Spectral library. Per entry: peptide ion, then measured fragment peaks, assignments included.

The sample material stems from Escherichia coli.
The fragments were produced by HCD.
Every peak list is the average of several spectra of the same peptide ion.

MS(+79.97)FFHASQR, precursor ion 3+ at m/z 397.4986
```
745.377, 14 "y6"
673.386, 11
598.308, 24 "y5"
584.285, 6
504.749, 20
501.249, 11
499.757, 33
497.842, 6
490.243, 10
471.246, 6
461.249, 72 "y4"
460.189, 6
446.727, 11 "y7^2+"
405.726, 23
390.212, 34 "y3"
381.214, 29
373.193, 31 "y6^2+"
371.202, 6
353.168, 7
338.184, 7
313.120, 15
303.180, 7 "y2"
299.658, 49 "y5^2+"
299.128, 12
285.133, 24
265.098, 7
257.142, 10
251.151, 7
235.109, 8
217.098, 9
207.114, 24
205.108, 9
187.097, 6 "y3-NH3^2+"
183.150, 8
177.113, 14
175.120, 26 "y1"
166.063, 23
159.093, 10
147.114, 21
136.077, 10
133.087, 13
130.087, 17
130.066, 6
129.103, 33
124.480, 17
124.471, 8
124.460, 22
124.453, 6
124.447, 11
124.443, 8
124.438, 8
124.431, 12
120.082, 37 "F immonium"
113.072, 6
110.072, 100 "H immonium"
110.001, 16
108.046, 6
104.054, 20 "M immonium"
98.985, 35
97.029, 60
89.061, 13
86.098, 82
84.082, 52
84.045, 8 "Q-NH3 immonium"
```
Estimated probability: 99%